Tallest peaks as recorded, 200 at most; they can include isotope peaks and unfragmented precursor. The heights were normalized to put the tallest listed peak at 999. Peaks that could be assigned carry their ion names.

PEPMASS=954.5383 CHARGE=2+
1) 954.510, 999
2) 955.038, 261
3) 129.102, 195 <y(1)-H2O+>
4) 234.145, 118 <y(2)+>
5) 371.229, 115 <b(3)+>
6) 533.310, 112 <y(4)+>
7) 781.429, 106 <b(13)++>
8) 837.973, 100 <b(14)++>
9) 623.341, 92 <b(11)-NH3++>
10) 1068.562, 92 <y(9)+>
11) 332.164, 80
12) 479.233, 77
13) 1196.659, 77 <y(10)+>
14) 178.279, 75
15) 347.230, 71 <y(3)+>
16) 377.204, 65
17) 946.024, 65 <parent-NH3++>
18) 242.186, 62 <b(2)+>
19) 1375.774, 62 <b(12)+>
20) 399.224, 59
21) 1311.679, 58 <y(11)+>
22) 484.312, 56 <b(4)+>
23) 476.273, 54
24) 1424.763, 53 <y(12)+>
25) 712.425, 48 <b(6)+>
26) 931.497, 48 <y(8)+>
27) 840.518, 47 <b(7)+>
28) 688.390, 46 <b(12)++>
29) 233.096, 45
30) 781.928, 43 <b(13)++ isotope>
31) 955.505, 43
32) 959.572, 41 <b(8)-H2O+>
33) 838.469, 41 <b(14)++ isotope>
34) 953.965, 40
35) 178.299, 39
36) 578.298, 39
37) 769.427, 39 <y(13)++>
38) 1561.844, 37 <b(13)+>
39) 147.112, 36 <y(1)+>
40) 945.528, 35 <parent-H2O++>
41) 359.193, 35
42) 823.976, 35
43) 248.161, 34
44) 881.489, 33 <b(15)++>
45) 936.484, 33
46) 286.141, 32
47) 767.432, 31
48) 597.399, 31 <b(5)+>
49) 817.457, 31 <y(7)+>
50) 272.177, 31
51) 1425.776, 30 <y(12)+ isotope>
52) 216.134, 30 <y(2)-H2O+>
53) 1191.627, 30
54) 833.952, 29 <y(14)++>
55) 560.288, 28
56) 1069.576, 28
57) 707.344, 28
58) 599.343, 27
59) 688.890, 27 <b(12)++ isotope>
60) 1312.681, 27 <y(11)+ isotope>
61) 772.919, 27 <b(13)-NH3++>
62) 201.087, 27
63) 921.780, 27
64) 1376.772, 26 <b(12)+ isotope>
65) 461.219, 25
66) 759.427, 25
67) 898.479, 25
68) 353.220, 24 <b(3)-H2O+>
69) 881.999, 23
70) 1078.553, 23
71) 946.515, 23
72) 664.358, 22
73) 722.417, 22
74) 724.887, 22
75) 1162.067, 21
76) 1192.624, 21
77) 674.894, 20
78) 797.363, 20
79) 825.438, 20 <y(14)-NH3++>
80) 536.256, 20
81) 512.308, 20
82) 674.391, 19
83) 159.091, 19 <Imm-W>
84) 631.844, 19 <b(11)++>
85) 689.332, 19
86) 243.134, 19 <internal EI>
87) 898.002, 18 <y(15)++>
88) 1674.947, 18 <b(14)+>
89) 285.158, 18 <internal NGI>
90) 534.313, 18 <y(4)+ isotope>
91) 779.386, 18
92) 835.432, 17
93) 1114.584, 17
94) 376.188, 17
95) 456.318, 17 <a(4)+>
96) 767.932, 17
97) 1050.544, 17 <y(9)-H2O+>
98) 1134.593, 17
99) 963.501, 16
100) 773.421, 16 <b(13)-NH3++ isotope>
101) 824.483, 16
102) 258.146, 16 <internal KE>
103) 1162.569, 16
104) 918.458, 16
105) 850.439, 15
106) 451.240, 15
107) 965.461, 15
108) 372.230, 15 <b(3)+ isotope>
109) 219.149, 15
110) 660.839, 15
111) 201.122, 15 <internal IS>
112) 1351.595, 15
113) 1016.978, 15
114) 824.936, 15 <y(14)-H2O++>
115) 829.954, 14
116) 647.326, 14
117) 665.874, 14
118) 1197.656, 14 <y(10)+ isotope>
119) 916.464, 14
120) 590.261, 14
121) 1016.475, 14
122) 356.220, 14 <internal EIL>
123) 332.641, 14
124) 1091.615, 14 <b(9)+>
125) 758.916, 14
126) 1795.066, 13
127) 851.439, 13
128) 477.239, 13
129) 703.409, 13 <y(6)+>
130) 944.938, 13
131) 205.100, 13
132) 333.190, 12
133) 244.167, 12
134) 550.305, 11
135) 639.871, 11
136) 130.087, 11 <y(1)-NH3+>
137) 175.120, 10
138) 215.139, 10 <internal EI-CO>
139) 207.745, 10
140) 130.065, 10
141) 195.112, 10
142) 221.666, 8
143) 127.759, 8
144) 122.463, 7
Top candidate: IKEILDKHNNGIWISK
Estimated probability: 99%
Other contenders: none
Elemental formula: C87H142N24O24 | Error: -0.4 ppm | Cleavages seen: 15 of 15 | Source protein: Tudor domain-containing protein 7 (Tdrd7, Q8K1H1) | Position in protein: 230-245 | Protein's organism: Mus musculus | Neutral mass: 1907.062 Da | Residues whose order the peaks leave open: none

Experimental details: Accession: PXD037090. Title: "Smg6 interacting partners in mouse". Source species: Mus musculus. Conditions of this sample: material: chromatoid body from testis; genotype: control (Smg6 floxed, Ngn3-Cre negative); extract: DDX4 immunoprecipitation (chromatoid body isolation). Digestion was done with trypsin. Acquisition details: instrument LTQ Orbitrap Elite, fragmentation HCD.